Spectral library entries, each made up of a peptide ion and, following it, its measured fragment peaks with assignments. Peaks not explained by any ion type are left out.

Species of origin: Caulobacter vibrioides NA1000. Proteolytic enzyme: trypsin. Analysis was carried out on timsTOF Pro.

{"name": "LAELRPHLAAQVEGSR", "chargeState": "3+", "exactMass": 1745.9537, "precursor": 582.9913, "mz_array": [409.24, 448.22, 521.62, 521.95, 536.82, 547.29, 600.84, 675.35, 714.90, 717.40, 746.38, 781.92, 789.48, 817.42, 817.46, 902.56, 930.54, 1633.89, 1746.96], "intensity_array": [128, 138, 31, 53, 186, 127, 136, 170, 21, 85, 200, 78, 307, 249, 372, 131, 188, 405, 999], "assignment": ["b7++", "y4", "y14+++", "y14+++ M+1", "b10++", "y5", "b11++", "y6", "b13++", "y13++", "y7", "y14++", "a7", "y8", "b7", "a8", "b8", "y15", "precursor"]}
Probability correct: 99%

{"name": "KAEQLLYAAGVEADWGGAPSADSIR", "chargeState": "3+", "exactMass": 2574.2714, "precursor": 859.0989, "mz_array": [301.13, 316.11, 371.19, 408.72, 490.27, 494.77, 502.19, 570.33, 648.33, 683.41, 727.37, 745.38, 816.41, 846.48, 873.44, 917.51, 930.46, 988.54, 1045.57, 1116.54, 1144.64, 1145.63, 1273.69, 1344.72, 1431.65, 1459.74, 1617.83, 1645.82, 1702.85, 1759.87, 1802.90, 1812.91, 1830.91], "intensity_array": [59, 26, 21, 25, 66, 21, 21, 60, 96, 188, 31, 999, 92, 140, 257, 170, 578, 159, 275, 187, 38, 49, 148, 51, 34, 29, 55, 177, 138, 104, 21, 36, 153], "assignment": ["internal WGG", "internal EAD", "internal EQL", "y8++", "y4", "b9++", "internal EADW", "b5", "y6", "b6", "y7-H2O", "y7", "y8", "b7", "y9", "b8", "y10", "b9", "b10", "y11", "b11", "b11 M+1", "b12", "b13", "y14", "b14", "a15", "b15", "b16", "b17", "a18", "b18-H2O", "b18"]}
Probability correct: 99%

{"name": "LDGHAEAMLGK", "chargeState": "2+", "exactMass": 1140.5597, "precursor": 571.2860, "mz_array": [204.13, 317.22, 395.20, 423.20, 448.26, 494.23, 505.74, 605.27, 623.28, 648.34, 666.32, 694.31, 719.38, 797.36, 807.35, 825.35, 856.43, 895.45, 913.46, 938.44, 995.46, 1028.48, 1141.56], "intensity_array": [35, 128, 53, 64, 30, 77, 24, 26, 134, 113, 26, 184, 277, 43, 45, 193, 149, 34, 25, 59, 28, 244, 999], "assignment": ["y2", "y3", "a4", "b4", "y4", "b5", "y10-H2O++", "b6-H2O", "b6", "y6", "a7", "b7", "y7", "a8", "b8-H2O", "b8", "y8", "y9-H2O", "y9", "b9", "b10", "y10", "precursor"]}
Probability correct: 99%

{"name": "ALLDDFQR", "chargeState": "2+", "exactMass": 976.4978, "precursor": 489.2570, "mz_array": [286.15, 298.22, 450.25, 548.24, 565.27, 663.28, 680.30, 793.38], "intensity_array": [164, 68, 55, 64, 598, 92, 731, 999], "assignment": ["y2-NH3", "b3", "y3", "y4-NH3", "y4", "y5-NH3", "y5", "y6"]}
Probability correct: 99%